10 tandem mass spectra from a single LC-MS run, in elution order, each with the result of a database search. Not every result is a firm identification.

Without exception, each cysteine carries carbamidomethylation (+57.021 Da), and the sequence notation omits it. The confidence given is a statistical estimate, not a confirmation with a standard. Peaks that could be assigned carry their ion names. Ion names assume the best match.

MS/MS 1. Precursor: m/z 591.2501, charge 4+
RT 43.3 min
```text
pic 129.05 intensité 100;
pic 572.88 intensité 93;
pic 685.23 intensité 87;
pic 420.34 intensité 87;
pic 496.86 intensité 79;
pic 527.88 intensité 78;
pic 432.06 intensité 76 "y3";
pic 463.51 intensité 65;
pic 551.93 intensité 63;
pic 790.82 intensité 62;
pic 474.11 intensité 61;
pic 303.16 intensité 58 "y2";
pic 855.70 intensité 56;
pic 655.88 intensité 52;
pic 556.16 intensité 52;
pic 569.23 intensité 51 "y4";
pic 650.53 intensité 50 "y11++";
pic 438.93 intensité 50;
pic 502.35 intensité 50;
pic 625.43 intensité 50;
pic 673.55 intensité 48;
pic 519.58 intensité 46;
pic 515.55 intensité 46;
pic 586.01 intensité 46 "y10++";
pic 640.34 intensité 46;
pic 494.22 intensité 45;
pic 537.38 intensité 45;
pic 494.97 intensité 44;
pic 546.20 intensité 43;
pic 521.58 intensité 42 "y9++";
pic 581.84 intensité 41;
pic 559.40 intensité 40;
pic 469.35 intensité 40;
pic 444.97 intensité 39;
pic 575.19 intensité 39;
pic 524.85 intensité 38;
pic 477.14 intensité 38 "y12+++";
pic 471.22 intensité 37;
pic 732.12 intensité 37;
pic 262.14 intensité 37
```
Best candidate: IS[Phospho]KQETS[Phospho]EEEDTAGKHEQR, weak, 50%; IS[Phospho]KQET[Phospho]SEEEDTAGKHEQR, weak, 40%; ISKQET[Phospho]S[Phospho]EEEDTAGKHEQR, very weak, 5%
The site of the modification is ambiguous.

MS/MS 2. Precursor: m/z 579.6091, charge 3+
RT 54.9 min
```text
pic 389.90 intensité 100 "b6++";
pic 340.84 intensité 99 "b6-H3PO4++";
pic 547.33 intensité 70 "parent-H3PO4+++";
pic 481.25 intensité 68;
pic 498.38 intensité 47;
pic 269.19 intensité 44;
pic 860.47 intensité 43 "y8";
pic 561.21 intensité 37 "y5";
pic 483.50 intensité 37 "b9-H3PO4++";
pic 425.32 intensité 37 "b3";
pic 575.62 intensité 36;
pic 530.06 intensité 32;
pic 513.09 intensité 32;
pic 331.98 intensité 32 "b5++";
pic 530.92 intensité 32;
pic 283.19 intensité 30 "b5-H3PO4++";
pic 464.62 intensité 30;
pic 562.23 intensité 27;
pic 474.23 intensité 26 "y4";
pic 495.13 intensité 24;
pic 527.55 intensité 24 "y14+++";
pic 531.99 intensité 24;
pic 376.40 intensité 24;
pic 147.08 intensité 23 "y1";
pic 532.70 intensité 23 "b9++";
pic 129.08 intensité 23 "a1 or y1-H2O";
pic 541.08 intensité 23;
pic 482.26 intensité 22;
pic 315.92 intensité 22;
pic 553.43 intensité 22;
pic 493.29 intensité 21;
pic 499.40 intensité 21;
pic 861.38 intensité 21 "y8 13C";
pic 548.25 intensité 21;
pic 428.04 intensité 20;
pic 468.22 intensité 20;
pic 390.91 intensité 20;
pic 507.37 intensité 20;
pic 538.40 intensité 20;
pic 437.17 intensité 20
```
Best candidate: RS[Phospho]TTHDVGEISNNVK, weak, 40%; RSTT[Phospho]HDVGEISNNVK, very weak, 30%; RST[Phospho]THDVGEISNNVK, very weak, 30%
The site of the modification is ambiguous.

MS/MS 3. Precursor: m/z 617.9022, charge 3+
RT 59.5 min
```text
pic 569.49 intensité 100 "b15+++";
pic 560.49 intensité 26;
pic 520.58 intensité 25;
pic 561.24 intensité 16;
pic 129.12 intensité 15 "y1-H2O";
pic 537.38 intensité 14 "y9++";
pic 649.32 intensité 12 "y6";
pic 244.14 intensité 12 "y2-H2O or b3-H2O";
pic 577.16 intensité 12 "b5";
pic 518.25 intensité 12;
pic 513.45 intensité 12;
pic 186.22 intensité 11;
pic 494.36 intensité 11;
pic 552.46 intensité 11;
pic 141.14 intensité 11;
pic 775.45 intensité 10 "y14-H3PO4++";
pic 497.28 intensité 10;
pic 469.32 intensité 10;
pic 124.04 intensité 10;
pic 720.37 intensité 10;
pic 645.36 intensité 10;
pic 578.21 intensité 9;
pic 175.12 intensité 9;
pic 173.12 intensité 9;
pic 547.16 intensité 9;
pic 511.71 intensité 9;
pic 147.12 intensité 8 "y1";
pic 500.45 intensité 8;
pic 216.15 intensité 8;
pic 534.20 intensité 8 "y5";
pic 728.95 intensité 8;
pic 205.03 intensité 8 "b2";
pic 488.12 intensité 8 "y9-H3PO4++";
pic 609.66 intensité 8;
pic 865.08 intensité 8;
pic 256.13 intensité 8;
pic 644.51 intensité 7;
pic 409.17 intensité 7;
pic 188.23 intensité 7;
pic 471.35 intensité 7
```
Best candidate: GM[Oxidation]GWESDS[Phospho]EQDSKGDK, moderate, 70%; GM[Oxidation]GWES[Phospho]DSEQDSKGDK, very weak, 15%
The site of the modification is ambiguous.

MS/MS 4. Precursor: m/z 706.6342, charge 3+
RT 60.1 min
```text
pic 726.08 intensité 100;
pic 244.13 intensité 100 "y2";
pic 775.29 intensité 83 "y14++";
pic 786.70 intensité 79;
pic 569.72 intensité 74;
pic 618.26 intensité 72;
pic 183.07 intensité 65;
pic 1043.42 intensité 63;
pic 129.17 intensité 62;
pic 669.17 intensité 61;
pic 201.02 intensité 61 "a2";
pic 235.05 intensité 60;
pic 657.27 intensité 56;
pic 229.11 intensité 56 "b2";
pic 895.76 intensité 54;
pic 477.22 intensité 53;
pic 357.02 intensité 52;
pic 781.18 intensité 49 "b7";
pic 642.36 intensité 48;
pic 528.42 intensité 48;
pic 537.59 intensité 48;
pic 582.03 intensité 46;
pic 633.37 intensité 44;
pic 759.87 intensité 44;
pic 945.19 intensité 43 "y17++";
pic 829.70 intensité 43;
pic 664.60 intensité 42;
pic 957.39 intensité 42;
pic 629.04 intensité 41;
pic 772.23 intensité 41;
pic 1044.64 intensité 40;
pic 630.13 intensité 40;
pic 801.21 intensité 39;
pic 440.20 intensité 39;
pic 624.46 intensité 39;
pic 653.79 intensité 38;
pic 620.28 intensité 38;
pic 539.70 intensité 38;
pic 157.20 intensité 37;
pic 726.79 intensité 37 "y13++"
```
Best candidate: LDSSS[Phospho]PNSHPHPSGLNS[Phospho]PK, weak, 40%; LDSSSPNS[Phospho]HPHPSGLNS[Phospho]PK, very weak, 25%; LDSS[Phospho]SPNSHPHPSGLNS[Phospho]PK, very weak, 10%; LDS[Phospho]SSPNSHPHPSGLNS[Phospho]PK, very weak, 5%
The site of the modification is ambiguous.

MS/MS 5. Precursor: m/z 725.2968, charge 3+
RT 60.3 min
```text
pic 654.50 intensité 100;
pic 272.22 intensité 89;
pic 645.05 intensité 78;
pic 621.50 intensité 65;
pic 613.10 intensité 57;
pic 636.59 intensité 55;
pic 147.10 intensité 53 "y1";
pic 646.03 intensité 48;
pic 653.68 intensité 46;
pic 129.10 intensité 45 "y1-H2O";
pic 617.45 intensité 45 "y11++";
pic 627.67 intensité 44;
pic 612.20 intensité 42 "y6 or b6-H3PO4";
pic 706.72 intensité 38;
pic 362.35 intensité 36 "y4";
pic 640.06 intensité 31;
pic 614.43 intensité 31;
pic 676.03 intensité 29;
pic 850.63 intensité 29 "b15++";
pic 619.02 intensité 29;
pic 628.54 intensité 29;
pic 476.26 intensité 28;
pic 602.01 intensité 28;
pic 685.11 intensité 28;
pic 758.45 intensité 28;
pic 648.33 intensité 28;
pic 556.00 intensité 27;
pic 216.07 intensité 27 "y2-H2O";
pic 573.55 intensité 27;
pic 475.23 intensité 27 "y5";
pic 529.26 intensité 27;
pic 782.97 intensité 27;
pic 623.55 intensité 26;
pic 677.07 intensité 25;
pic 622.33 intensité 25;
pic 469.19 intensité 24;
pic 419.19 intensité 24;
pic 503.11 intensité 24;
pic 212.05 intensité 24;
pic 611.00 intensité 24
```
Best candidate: SS[Phospho]SNS[Phospho]SSSGHQNEIHIGASK, very weak, 10%; SS[Phospho]SNSS[Phospho]SSGHQNEIHIGASK, very weak, 5%; SSSNS[Phospho]S[Phospho]SSGHQNEIHIGASK, very weak, 5%; SSS[Phospho]NS[Phospho]SSSGHQNEIHIGASK, very weak, 5%
The site of the modification is ambiguous.

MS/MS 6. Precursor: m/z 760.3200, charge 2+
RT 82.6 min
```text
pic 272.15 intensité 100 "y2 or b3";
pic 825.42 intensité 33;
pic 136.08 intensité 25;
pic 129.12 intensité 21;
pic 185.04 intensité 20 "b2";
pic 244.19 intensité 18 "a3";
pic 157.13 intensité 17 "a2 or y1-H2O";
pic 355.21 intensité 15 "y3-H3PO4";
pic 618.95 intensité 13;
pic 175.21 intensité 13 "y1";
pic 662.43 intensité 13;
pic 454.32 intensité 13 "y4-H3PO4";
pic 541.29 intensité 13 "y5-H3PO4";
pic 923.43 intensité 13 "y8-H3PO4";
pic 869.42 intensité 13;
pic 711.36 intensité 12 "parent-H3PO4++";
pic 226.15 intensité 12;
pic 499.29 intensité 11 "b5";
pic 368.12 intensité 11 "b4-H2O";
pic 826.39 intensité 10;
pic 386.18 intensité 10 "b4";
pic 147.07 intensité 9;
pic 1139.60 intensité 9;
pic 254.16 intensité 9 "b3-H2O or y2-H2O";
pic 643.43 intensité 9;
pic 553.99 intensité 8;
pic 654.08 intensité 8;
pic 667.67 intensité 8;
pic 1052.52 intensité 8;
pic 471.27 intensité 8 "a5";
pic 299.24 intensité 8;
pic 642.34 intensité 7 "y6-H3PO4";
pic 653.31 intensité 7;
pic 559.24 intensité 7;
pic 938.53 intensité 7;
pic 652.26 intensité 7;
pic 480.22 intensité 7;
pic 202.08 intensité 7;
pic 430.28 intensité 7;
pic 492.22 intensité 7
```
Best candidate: SPSNLNS[Phospho]TSVT[Phospho]PR, moderate, 75%; SPSNLNST[Phospho]SVT[Phospho]PR, very weak, 5%
The site of the modification is ambiguous.

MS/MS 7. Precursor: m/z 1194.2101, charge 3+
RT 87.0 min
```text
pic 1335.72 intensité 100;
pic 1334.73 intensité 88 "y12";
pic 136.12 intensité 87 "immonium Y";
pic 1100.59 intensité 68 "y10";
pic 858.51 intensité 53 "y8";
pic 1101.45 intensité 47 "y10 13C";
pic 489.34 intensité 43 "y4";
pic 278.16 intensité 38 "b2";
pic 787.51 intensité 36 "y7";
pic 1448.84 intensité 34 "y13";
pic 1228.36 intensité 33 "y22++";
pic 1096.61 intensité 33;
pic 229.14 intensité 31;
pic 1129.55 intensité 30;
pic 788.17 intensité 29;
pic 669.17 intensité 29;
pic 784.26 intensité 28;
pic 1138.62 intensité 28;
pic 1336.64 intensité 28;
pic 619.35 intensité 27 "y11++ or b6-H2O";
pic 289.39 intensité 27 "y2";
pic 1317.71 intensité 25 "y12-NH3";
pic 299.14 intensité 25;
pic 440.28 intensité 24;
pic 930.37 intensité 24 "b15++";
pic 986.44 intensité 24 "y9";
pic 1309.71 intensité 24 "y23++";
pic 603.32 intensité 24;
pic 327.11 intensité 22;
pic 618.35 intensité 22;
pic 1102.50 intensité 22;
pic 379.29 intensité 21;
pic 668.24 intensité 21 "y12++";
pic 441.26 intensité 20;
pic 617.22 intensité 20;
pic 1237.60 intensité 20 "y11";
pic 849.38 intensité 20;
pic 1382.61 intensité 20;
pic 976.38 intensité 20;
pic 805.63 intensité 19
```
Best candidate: YNNTGSYYYYNNNNNSSVNPHNQAGLQSINR, strong, 90%
Chemical formula: C152H218N48O54
Monoisotopic mass: 3579.5788 Da
Mass error: +8.3 ppm

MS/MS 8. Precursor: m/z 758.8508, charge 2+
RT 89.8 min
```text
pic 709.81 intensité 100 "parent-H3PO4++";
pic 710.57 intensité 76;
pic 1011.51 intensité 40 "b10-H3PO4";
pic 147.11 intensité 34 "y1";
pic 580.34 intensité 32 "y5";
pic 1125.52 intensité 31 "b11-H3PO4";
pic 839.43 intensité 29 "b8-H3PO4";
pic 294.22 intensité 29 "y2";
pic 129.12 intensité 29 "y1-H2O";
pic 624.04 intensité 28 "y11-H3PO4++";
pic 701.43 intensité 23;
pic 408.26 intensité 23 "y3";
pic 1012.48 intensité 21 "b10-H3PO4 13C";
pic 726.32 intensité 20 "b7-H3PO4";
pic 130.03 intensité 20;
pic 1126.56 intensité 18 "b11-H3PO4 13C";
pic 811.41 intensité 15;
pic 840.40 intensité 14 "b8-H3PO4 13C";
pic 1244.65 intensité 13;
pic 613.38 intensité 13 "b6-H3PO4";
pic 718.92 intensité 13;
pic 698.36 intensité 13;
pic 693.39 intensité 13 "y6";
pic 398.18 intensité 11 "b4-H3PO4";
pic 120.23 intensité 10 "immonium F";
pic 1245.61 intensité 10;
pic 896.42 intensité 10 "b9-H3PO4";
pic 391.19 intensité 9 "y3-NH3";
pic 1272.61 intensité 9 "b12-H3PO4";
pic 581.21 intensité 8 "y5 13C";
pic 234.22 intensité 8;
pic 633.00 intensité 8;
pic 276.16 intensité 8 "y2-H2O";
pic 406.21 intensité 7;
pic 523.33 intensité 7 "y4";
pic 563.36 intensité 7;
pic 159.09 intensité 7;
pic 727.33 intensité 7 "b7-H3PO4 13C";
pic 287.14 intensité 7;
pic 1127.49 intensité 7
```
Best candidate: GDS[Phospho]RTNLLGDNFK, moderate, 75%; GDSRT[Phospho]NLLGDNFK, very weak, 25%
The site of the modification is ambiguous.

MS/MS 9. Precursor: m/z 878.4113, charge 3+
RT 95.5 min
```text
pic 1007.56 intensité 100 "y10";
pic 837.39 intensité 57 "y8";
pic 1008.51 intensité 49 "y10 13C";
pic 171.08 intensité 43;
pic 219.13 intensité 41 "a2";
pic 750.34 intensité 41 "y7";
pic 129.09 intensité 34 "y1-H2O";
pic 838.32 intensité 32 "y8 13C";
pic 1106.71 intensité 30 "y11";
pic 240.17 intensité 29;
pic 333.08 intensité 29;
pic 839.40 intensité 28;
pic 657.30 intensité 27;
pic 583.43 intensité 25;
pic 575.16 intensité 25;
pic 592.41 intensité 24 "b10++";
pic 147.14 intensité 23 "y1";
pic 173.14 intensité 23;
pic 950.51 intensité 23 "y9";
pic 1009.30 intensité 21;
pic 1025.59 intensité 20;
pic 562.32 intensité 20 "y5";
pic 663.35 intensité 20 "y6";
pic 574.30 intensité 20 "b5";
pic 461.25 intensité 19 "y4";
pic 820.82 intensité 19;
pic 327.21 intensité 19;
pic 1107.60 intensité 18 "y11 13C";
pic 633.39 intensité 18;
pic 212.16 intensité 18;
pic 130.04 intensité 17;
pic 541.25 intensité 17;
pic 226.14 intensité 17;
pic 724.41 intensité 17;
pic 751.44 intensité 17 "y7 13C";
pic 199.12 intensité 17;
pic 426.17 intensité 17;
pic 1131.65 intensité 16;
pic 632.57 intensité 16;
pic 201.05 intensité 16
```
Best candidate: DMPTES[Phospho]NKSINETVGLSSTTNTVK, weak, 40%; DMPTESNKS[Phospho]INETVGLSSTTNTVK, very weak, 35%; DMPT[Phospho]ESNKSINETVGLSSTTNTVK, very weak, 10%; DMPTESNKSINET[Phospho]VGLSSTTNTVK, very weak, 5%
The site of the modification is ambiguous.

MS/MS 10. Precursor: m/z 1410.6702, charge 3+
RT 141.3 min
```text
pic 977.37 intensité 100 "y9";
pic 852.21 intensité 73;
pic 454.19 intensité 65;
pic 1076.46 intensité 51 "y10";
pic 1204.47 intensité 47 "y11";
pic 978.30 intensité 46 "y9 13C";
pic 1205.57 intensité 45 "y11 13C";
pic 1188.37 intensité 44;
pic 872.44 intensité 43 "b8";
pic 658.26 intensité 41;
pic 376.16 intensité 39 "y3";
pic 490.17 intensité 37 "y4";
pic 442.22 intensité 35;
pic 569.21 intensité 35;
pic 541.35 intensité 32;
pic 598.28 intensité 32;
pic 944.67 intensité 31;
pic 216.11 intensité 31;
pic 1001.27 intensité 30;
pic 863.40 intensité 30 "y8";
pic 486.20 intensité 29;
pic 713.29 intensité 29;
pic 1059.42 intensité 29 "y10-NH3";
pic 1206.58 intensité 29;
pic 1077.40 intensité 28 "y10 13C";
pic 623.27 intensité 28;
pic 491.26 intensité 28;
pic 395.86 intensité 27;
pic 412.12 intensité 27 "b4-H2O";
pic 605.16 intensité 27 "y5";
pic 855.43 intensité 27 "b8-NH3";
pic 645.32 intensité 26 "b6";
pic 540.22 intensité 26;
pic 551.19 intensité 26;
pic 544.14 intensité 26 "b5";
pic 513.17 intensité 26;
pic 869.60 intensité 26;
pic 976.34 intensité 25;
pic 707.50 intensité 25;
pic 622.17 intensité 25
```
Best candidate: DVSQNTNLLPVSPQEVDIFDSQNGSNNIQVNNGSDNSNR, strong, 90%
Chemical formula: C172H273N55O70
Monoisotopic mass: 4228.9493 Da
Mass error: +9.3 ppm

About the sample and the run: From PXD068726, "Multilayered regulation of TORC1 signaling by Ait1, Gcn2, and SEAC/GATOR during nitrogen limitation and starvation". The sample was obtained from Saccharomyces cerevisiae. The study examines how the TORC1 regulators Ait1, Gcn2 and SEAC/GATOR tune TORC1 signalling in budding yeast as cells shift from glutamine to proline medium and then to complete nitrogen starvation. Phosphoproteomics, with total protein measured from the enrichment flow-through, is compared across mutant strains and nitrogen conditions. Proteins reduced/alkylated (TCEP, iodoacetamide), digested with LysC then trypsin, C18 desalted, phosphopeptides enriched with Ti(IV)-IMAC (flow-through kept for total protein); label-free LC-MS/MS on Orbitrap Fusion Lumos. The proteins underwent trypsin digestion. Data acquired on Orbitrap Fusion Lumos. Fragments were measured at unit resolution, so match them within 0.5 m/z.